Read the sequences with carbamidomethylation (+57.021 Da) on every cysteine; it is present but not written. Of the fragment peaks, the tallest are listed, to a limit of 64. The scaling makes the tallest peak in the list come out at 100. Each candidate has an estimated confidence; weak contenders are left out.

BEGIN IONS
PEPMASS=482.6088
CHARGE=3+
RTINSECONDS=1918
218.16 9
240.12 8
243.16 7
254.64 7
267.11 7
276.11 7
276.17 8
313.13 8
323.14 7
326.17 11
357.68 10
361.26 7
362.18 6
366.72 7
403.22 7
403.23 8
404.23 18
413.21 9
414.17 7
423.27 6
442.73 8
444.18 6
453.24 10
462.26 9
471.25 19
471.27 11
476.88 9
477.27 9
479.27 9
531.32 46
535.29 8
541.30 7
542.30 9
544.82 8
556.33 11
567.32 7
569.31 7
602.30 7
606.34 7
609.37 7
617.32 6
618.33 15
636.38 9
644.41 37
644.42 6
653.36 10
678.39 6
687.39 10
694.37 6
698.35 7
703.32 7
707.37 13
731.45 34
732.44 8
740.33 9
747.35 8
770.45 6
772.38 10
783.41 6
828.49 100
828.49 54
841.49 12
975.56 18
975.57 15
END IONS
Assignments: 403.23 (y(3)); 531.32 (y(4)); 644.41 (y(5)); 731.45 (y(6)); 828.49 (y(7)); 975.56 (y(8)); 544.82 (y(9)²⁺); 471.25 (b(4)); 618.33 (b(5)); 479.27 (y(8)-H2O²⁺); 698.35 (b(6)-NH3)
Candidate: DNKIFPSIKEVR
Estimated confidence: 0.99
Molecular formula: C65H108N18O19; Matched intensity: 32%; Bonds covered: 7 of 11; Stretches of unproven order: D1-K3, E10-R12

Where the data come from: The sample comes from Chryseobacterium nematophagum. Proteins were proteolysed with trypsin. Spectra from timsTOF HT.